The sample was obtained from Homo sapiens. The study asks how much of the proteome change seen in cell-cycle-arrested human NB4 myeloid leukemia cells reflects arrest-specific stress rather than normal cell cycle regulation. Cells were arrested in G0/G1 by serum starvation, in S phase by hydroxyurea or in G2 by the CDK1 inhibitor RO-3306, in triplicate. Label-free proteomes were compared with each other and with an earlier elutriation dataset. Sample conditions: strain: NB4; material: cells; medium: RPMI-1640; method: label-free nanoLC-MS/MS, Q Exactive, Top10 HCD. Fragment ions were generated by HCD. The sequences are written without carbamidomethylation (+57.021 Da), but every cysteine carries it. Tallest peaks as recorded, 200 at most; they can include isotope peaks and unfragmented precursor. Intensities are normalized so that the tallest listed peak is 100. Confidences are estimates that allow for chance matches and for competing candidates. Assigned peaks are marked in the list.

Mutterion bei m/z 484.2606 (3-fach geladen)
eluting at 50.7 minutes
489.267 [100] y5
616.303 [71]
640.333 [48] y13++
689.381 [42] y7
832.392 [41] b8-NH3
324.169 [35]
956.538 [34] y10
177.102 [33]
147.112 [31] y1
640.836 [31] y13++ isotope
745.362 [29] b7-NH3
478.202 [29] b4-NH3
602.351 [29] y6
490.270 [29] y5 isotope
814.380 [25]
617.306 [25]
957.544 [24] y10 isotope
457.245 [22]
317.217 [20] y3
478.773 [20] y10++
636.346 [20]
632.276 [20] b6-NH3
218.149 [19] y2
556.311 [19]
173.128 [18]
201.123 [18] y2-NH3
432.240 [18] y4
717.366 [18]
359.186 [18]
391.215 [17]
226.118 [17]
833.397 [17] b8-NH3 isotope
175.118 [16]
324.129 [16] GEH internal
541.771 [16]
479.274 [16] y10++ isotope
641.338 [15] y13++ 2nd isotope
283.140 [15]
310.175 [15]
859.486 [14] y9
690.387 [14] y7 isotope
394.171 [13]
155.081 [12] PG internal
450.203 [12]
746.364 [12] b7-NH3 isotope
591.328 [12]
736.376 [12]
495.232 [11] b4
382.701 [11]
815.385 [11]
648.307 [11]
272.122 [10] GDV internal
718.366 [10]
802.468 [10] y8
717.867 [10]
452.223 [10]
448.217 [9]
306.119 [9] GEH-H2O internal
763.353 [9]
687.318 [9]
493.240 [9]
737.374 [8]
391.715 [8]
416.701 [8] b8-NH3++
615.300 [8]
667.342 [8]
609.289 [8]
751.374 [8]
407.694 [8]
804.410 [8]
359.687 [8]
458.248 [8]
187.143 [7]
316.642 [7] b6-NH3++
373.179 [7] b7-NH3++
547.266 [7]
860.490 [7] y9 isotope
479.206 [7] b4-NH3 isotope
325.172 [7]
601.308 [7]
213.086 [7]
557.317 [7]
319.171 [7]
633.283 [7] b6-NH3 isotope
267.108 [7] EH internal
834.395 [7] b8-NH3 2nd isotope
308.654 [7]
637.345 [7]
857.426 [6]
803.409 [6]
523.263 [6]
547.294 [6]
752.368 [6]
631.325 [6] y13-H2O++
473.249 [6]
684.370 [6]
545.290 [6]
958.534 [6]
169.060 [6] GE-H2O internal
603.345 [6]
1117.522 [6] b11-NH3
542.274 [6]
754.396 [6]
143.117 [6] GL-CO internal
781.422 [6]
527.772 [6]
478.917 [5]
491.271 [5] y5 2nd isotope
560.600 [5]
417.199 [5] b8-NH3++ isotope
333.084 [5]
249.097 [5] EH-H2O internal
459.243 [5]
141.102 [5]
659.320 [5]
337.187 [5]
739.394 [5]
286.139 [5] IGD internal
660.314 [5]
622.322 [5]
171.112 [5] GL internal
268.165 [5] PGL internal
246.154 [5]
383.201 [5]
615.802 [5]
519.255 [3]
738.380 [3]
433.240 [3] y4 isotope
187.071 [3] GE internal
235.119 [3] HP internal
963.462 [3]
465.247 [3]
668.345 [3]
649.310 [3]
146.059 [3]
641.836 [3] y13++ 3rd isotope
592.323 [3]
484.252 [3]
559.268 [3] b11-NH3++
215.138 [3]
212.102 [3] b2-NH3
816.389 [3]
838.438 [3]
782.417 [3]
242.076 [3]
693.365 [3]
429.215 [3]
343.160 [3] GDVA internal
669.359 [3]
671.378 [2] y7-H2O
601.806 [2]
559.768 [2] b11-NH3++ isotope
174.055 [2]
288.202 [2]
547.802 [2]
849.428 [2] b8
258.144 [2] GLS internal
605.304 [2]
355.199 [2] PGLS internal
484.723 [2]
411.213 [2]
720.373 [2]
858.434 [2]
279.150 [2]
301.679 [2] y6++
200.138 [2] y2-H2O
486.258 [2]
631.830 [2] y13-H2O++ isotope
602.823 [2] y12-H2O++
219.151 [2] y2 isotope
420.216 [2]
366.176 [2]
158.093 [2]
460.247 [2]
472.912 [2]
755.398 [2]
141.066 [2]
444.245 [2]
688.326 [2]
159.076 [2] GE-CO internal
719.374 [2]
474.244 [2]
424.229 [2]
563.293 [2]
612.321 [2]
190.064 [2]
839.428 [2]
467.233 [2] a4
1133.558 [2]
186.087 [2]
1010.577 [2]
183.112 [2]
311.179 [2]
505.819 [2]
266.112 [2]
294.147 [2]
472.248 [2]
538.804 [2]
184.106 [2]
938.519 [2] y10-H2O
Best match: [Carbamyl]-KGEHPGLSIGDVAK
Reliability: 0.99
Modifications: carbamylation on the N-terminus; Formula: C62H103N19O21; Theoretical neutral mass: 1449.7576 Da